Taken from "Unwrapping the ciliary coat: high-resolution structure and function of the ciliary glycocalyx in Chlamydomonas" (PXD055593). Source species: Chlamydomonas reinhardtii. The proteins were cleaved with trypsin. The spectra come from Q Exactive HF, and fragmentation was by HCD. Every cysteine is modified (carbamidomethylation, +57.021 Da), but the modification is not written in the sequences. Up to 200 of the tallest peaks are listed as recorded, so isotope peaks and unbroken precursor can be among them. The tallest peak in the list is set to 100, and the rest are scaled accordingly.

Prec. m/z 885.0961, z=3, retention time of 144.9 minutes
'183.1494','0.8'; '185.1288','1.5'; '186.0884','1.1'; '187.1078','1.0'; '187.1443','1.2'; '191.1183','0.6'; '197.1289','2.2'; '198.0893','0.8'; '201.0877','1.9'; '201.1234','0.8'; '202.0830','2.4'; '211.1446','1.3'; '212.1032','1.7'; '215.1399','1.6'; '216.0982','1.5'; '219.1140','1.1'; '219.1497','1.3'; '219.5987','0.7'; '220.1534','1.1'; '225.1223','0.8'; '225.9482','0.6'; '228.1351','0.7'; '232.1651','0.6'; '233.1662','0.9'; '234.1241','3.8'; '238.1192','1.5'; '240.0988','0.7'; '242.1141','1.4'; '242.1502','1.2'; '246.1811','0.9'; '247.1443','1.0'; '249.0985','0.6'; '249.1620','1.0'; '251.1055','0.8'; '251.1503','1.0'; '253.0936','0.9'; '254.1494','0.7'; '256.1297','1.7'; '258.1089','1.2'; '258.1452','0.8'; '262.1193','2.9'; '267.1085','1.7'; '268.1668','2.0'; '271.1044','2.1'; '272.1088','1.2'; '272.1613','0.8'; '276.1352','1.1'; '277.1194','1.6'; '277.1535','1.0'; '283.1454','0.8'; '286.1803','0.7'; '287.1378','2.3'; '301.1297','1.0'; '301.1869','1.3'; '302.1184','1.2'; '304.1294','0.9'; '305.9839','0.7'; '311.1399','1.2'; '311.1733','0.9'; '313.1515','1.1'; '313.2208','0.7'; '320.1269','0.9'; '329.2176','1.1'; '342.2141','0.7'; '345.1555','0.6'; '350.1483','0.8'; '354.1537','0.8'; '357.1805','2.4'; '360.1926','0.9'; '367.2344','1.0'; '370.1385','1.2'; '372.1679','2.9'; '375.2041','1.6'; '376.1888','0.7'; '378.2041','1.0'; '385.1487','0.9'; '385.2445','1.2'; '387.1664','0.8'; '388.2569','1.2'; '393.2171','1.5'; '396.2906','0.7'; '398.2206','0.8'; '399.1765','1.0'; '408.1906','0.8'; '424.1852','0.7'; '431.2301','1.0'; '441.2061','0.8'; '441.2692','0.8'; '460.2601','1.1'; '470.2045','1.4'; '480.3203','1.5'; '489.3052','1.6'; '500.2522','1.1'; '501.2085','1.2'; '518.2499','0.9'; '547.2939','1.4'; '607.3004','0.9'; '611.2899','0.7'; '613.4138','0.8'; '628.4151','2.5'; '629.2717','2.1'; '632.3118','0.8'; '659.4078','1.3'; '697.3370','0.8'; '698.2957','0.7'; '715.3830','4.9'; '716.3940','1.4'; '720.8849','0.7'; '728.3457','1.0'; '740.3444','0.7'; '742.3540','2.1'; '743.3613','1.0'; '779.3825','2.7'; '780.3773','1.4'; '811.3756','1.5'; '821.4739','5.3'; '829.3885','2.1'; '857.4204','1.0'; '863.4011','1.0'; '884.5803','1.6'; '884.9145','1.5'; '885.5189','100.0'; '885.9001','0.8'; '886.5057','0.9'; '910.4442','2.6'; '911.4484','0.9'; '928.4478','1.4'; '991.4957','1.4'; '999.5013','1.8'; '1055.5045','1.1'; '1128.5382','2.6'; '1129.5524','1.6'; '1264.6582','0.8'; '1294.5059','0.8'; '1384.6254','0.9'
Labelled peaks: 246.1811 is y2, 393.2171 is y3, 611.2899 is y5, 779.3825 is y7, 1055.5045 is y9, 863.4011 is y16²⁺, 372.1679 is b3, 501.2085 is b4, 251.1055 is b4²⁺, 629.2717 is b5, 742.3540 is b6, 829.3885 is b7, 928.4478 is b8, 999.5013 is b9, 500.2522 is b9²⁺, 1128.5382 is b10, 329.2176 is y3-CH4SO, 376.1888 is y3-NH3, 460.2601 is y4-CH4SO, 547.2939 is y5-CH4SO, 715.3830 is y7-CH4SO, 991.4957 is y9-CH4SO, 354.1537 is b3-H2O, 811.3756 is b7-H2O, 910.4442 is b8-H2O, 238.1192 is internal-PAS-H2O, 256.1297 is internal-PAS, 258.1452 is internal-SVA, 287.1378 is internal-TNA, 743.3613 is b6 M+1, 911.4484 is b8-H2O M+1
Ranking: {"AYHEQLSVAEITNAAFEPASMM[+15.9949]VK": "85%", "AYHEQLSVAEITNAAFEPASM[+15.9949]MVK": "10%"}
Modified residues: oxidation on M22 | Molecular formula: C116H181N29O38S2 | Theoretical neutral mass: 2652.2564 Da | Intensity explained: 18% | Bonds covered: 13 of 23 | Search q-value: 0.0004 | Neutral mass: 2652.266 Da | Residues the ladder does not order: A1-H3, I11-A15, F16-E17, P18-A19, S20-M21, V23-K24